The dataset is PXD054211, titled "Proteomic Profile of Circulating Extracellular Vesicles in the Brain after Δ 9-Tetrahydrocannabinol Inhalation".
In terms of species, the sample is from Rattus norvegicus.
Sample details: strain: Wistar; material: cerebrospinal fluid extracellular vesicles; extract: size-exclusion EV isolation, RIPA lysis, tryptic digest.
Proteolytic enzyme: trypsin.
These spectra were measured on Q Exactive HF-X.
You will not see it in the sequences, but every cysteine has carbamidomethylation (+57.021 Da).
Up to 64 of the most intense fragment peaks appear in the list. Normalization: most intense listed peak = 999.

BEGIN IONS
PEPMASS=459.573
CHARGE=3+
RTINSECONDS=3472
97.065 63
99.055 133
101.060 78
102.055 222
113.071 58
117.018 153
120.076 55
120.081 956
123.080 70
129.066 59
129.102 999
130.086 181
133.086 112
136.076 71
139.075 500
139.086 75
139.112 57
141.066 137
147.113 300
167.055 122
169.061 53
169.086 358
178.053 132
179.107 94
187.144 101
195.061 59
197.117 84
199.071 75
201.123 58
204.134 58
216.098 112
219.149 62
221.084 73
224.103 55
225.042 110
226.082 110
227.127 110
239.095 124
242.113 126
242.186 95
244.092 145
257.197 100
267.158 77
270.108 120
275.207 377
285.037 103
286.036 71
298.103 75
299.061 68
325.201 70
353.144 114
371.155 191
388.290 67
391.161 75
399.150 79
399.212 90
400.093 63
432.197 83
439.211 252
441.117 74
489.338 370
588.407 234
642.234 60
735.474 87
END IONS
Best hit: TN[-17.0265]AENEFVTIKK
Probability correct: 0.50
Also possible: TNAEN[-17.0265]EFVTIKK [0.15]
The site of the modification is ambiguous.
Observed mass: 1375.697 Da
Identified fragments, taking the likeliest candidate:
- y1, 147.11
- y2, 275.21
- y3, 388.29
- y4, 489.34
- y5, 588.41
- y6, 735.47
- b2, 199.07
- b3, 270.11
- b4, 399.15
- b6, 642.23
- y1-H2O, 129.10
- y1-NH3, 130.09
- y2-H2O, 257.20
- a3, 242.11
- a4, 371.16
- internal-N[-17.0265]AE, 298.10
- internal-NEF, 391.16
- imm E, 102.06
- imm F, 120.08